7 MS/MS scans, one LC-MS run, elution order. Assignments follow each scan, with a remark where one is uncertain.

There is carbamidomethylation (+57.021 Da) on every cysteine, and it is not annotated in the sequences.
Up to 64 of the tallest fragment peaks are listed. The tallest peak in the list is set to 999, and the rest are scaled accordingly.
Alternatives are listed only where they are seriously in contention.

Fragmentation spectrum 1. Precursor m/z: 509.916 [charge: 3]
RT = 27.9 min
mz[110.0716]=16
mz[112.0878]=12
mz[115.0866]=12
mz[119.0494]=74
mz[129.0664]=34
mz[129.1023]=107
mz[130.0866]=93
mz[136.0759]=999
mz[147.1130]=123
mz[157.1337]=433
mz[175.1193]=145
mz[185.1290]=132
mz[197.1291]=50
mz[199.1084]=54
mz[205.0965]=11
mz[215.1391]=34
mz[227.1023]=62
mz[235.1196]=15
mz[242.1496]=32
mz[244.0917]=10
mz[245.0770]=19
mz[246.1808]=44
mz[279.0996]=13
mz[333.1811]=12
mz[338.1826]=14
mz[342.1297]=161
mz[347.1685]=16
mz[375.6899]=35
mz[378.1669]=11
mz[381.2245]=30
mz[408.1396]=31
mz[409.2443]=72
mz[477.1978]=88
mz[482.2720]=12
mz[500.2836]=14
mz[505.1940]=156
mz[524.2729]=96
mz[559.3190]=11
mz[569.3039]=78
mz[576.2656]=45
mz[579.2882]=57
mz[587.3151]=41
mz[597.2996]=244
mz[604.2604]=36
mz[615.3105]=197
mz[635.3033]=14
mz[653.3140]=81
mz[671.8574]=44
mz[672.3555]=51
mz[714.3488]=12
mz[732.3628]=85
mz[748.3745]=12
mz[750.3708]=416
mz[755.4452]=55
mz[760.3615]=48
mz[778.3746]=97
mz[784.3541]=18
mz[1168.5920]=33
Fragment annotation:
immonium R-NH3: 112.0878
y1-H2O: 129.1023
y1-NH3: 130.0866
immonium Y: 136.0759
y1: 147.1130
int PE-CO: 199.1084
a2: 215.1391
int PE: 227.1023
int ED: 245.0770
y2: 246.1808
int DY: 279.0996
int PED: 342.1297
y6^2: 375.6899
int DYV: 378.1669
b3-H2O: 381.2245
int EDY: 408.1396
y3: 409.2443
int ESYP: 477.1978
int YPED: 505.1940
y4: 524.2729
a5: 587.3151
b5-H2O: 597.2996
int PEDYV: 604.2604
b5: 615.3105
y5-H2O: 635.3033
y5: 653.3140
y6-H2O: 732.3628
y6: 750.3708
b6-H2O: 760.3615
b6: 778.3746
Proposed sequence: EIRESYPEDYVK
Certainty: 99%
Matched intensity: 71% | Bond coverage: 7 of 11 | Measured neutral mass: 1526.726 Da
Probably co-isolated: ALGADTSRPVLVGDR [z=3] - y1 175.1193, b2 185.1290, b3 242.1496, y3 347.1685, y5 559.3190, y7 755.4452

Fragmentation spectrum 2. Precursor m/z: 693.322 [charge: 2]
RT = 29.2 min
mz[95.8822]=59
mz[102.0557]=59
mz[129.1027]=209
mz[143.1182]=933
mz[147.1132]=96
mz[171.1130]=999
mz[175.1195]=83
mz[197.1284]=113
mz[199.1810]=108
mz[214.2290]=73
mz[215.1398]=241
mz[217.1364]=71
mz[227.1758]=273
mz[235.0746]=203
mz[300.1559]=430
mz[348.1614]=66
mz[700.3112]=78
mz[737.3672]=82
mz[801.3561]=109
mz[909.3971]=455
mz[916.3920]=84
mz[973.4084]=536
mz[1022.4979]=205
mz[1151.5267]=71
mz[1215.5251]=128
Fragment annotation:
immonium E: 102.0557
a2: 143.1182
b2: 171.1130
y1: 175.1195
b3: 300.1559
y6: 700.3112
y7: 801.3561
y8: 916.3920
y9: 973.4084
y10-CH4SO: 1022.4979
y11: 1215.5251
Proposed sequence: AVEIGDTGYM[+15.9949]ASR
Certainty: 99%
Matched intensity: 63% | Bond coverage: 7 of 12 | Measured neutral mass: 1384.629 Da

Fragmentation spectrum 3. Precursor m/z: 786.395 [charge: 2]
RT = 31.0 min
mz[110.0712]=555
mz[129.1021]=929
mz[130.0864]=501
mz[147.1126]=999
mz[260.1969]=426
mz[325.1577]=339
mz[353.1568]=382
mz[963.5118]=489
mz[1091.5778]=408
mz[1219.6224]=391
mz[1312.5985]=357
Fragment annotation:
immonium H: 110.0712
y1-H2O: 129.1021
y1-NH3: 130.0864
y1: 147.1126
y2: 260.1969
b4: 353.1568
y8: 963.5118
y9: 1091.5778
y10: 1219.6224
b12: 1312.5985
Proposed sequence: GGTHQQGFEQELLK
Certainty: 90%
Matched intensity: 94% | Bond coverage: 5 of 13 | Measured neutral mass: 1570.775 Da

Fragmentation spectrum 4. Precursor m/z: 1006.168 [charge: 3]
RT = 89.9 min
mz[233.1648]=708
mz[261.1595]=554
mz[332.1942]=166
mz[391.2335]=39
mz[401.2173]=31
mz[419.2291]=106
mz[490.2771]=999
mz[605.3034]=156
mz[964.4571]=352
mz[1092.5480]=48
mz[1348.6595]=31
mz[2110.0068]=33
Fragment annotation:
a2: 233.1648
b2: 261.1595
b3: 332.1942
a4: 391.2335
b4-H2O: 401.2173
b4: 419.2291
y4: 490.2771
y5: 605.3034
y8: 964.4571
y9: 1092.5480
y11: 1348.6595
Proposed sequence: FLASPTTGSATLFM[+15.9949]NLQQKPFDDPAFR
Certainty: 90%
Matched intensity: 99% | Bond coverage: 8 of 26 | Measured neutral mass: 3015.482 Da

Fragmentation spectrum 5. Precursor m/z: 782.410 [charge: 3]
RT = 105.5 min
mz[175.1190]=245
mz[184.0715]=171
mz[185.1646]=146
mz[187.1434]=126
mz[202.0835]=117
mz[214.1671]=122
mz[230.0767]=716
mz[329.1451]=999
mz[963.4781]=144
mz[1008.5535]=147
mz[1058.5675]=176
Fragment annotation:
y1: 175.1190
a2: 202.0835
b2: 230.0767
b3: 329.1451
y10: 1058.5675
Proposed sequence: NDVIAMTAAMLRPTGLAPFAER
Certainty: 60%
Measured neutral mass: 2344.208 Da

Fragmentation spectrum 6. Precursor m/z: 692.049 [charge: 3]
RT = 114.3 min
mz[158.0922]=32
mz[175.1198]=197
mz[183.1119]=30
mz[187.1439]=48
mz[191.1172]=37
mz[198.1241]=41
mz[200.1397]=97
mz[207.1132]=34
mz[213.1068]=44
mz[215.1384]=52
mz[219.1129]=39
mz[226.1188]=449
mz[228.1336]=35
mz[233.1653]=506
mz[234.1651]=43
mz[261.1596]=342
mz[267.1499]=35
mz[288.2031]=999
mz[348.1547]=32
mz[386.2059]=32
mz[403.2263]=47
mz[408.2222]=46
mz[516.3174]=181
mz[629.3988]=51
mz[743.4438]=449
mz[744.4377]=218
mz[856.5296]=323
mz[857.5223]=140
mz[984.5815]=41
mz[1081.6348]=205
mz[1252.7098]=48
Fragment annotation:
y1-NH3: 158.0922
y1: 175.1198
int TI-CO: 187.1439
int FA-CO: 191.1172
int PQ-CO: 198.1241
int IN-CO: 200.1397
int TI: 215.1384
int FA: 219.1129
int PQ: 226.1188
int IN: 228.1336
a2: 233.1653
b2: 261.1596
y2: 288.2031
int FAE: 348.1547
y3-NH3: 386.2059
y3: 403.2263
b3: 408.2222
y4: 516.3174
y5: 629.3988
y6: 743.4438
y7: 856.5296
y8: 984.5815
y9: 1081.6348
y11: 1252.7098
Proposed sequence: LFFAETIGNPQINILDIR
Certainty: 99%
Matched intensity: 89% | Bond coverage: 12 of 17 | Measured neutral mass: 2073.125 Da

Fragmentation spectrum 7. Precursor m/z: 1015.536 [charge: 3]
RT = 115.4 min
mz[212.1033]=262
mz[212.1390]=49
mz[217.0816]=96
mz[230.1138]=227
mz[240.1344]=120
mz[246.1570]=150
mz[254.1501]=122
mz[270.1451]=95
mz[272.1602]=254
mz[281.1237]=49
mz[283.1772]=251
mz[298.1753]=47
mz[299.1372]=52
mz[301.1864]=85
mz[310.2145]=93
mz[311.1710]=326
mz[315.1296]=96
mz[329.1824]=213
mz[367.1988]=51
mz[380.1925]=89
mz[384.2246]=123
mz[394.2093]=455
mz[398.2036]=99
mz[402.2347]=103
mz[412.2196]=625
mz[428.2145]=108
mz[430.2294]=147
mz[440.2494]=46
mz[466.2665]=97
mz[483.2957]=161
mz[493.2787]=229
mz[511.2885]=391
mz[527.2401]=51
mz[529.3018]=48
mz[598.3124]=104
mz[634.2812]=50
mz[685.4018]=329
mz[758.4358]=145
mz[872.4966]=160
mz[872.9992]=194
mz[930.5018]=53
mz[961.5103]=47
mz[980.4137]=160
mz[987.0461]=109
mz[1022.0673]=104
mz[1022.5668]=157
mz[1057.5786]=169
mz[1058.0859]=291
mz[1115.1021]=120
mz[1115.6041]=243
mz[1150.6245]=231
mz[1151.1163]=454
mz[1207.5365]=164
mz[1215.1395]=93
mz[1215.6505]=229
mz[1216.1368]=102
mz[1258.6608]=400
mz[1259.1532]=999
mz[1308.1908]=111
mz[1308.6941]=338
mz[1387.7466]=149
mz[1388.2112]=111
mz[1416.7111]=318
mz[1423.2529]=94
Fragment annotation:
int AGT-H2O: 212.1033
int AGT: 230.1138
b3-H2O: 254.1501
b3: 272.1602
a4: 301.1864
b4-H2O: 311.1710
b4: 329.1824
a5: 402.2347
b5-H2O: 412.2196
b5: 430.2294
b6-H2O: 511.2885
b6: 529.3018
b7-H2O: 598.3124
y7: 685.4018
y14^2: 758.4358
y16^2: 872.4966
y16^2+i: 872.9992
y9: 961.5103
y19^2: 1022.0673
y19^2+i: 1022.5668
y20^2: 1057.5786
y20^2+i: 1058.0859
y21^2: 1115.1021
y21^2+i: 1115.6041
y22^2: 1150.6245
y22^2+i: 1151.1163
y23^2: 1215.1395
y23^2+i: 1215.6505
y24^2: 1258.6608
y24^2+i: 1259.1532
y25^2: 1308.1908
y25^2+i: 1308.6941
Proposed sequence: SLAGTVSEADAALDLDLLATRFEGPALATR
Certainty: 90%
Matched intensity: 66% | Bond coverage: 13 of 29 | Measured neutral mass: 3043.586 Da

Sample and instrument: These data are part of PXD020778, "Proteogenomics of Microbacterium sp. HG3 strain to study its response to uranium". The sample was prepared from Microbacterium sp. Experimental condition: strain: HG3. Cleaved with trypsin. The mass spectrometer was Q Exactive HF.